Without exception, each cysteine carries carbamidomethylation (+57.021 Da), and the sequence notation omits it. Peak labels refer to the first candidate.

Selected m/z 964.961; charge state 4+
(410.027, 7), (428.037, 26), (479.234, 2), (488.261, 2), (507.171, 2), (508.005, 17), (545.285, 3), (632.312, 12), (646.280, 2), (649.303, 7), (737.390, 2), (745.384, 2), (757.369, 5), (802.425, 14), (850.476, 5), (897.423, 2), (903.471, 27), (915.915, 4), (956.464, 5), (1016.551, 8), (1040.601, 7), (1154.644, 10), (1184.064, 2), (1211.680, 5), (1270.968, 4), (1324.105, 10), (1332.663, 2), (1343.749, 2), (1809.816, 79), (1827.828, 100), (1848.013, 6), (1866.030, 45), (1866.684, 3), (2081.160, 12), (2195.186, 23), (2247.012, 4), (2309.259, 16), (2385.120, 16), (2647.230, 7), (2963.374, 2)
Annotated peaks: b4 (479.23), y6 (649.30), y9 (956.46), y26++ (1324.11), y26 (2647.23)
Candidate: AFIM[Oxidation]VLDSFGIGATEDADRFGDVGADTLGHIAEACAK
Assignment confidence: tentative

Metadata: The proteins were cleaved with trypsin.